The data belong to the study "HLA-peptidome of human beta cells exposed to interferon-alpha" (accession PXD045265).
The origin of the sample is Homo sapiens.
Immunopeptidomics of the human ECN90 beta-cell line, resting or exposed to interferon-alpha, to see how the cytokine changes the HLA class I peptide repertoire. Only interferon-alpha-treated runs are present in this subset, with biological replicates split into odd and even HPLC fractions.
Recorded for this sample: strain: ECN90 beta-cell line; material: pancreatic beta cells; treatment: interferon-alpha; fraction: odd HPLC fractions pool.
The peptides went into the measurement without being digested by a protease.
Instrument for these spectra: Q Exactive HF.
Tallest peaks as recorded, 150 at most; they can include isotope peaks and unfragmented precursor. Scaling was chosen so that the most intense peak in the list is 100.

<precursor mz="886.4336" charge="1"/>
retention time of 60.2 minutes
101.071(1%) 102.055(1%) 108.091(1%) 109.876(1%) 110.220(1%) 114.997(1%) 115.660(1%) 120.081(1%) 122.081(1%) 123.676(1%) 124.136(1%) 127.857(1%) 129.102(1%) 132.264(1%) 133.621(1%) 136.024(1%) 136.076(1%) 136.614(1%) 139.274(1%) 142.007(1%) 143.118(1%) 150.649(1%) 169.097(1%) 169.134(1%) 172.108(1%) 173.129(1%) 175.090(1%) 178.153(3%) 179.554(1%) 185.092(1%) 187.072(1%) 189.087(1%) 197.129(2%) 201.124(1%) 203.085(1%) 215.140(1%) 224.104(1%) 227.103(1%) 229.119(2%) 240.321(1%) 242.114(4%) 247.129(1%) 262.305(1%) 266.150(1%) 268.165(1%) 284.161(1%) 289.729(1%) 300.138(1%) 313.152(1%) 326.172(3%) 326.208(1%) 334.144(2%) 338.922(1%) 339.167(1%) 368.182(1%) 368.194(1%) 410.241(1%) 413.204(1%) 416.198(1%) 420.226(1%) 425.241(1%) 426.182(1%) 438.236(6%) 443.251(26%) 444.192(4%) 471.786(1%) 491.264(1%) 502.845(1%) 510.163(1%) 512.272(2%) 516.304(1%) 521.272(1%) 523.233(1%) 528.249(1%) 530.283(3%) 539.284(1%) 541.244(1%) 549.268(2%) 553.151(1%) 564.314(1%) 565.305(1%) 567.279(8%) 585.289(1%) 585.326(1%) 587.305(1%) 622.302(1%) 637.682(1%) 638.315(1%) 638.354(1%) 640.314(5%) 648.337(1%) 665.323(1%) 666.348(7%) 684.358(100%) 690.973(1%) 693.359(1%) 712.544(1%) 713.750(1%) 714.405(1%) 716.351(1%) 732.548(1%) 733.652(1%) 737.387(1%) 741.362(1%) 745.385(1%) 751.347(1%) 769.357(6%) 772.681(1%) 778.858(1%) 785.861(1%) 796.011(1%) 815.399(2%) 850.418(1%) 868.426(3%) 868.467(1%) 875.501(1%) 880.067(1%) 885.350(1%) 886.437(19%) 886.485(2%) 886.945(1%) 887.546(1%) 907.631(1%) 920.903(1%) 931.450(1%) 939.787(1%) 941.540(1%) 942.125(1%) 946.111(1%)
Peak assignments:
y2	247.129
y4	443.251
y5	530.283
y6	587.305
y7	684.358
y8	815.399
b2	203.085
b3	300.138
b5	444.192
b6	541.244
b7	640.314
b8	769.357
y2-H2O	229.119
y4-H2O	425.241
y5-H2O	512.272
y7-H2O	666.348
b5-H2O	426.182
b6-H2O	523.233
b7-H2O	622.302
b8-H2O	751.347
a2	175.090
a5	416.198
a8	741.362
parent-H2O	868.426
parent	886.437
internal PV-CO	169.134
internal SP	185.092
internal PV	197.129
internal PGS-H2O	224.104
internal PGS	242.114
internal SPV-H2O	266.150
internal SPV	284.161
internal PVE	326.172
internal PGSP	339.167
internal SPVE	413.204
internal PGSPV	438.236
internal PGSPVE	567.279
immonium E	102.055
Best candidate: AMPGSPVEV (almost certain)
Mods: none
Monoisotopic mass: 885.4266 Da
Precursor mass error: -0.3 ppm
Cleavages seen: 8 of 8
Protein match: Protein CBFA2T2 (CBFA2T2, O43439)